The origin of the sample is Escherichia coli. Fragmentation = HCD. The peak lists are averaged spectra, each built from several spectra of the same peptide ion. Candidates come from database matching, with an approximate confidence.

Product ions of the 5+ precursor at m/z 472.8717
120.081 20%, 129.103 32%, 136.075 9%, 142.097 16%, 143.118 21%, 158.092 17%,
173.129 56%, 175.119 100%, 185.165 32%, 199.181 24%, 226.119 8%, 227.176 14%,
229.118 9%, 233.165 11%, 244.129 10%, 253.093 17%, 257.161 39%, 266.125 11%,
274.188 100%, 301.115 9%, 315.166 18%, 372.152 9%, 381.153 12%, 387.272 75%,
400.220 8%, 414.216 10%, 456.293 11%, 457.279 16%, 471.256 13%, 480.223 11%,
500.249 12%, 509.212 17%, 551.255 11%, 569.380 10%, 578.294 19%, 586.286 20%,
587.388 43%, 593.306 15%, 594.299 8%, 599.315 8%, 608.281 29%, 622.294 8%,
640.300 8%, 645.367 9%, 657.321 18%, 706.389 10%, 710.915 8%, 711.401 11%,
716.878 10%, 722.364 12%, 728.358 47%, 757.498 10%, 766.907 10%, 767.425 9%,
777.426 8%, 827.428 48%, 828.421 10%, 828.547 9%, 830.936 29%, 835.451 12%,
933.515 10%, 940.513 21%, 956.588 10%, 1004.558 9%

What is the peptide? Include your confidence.
LDKNDAAVLLVDHQAGLLSLVR 0.99

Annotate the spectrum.
175.119  y1
274.188  y2
387.272  y3
587.388  y5
757.498  y7
956.588  y9
710.915  y13^2
229.118  b2
471.256  b4
586.286  b5
657.321  b6
728.358  b7
827.428  b8
414.216  b8^2
940.513  b9
766.907  b14^2
830.936  b16^2
158.092  y1-NH3
257.161  y2-NH3
456.293  y4-H2O
457.279  y4-NH3
569.380  y5-H2O
645.367  y12-H2O^2
640.300  b6-NH3
199.181  int. LL-CO
227.176  int. LL
244.129  int. DK
253.093  int. DH
266.125  int. HQ
301.115  int. NDA
372.152  int. NDAA
381.153  int. DHQ
480.223  int. VDHQ
828.421  b8 isotope

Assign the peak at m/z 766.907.
m/z 766.907 is b14^2: the first 14 residues (LDKNDAAVLLVDHQ), charge 2+.

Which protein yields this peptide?
Probable hydrolase YcaC (ycaC, P21367), residues 8 to 29.

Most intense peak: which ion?
m/z: 274.188 | Ion: y2 | Description: the last 2 residues (VR), charge 1+

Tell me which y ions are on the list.
y1, y2, y3, y5, y7, y9 and y13.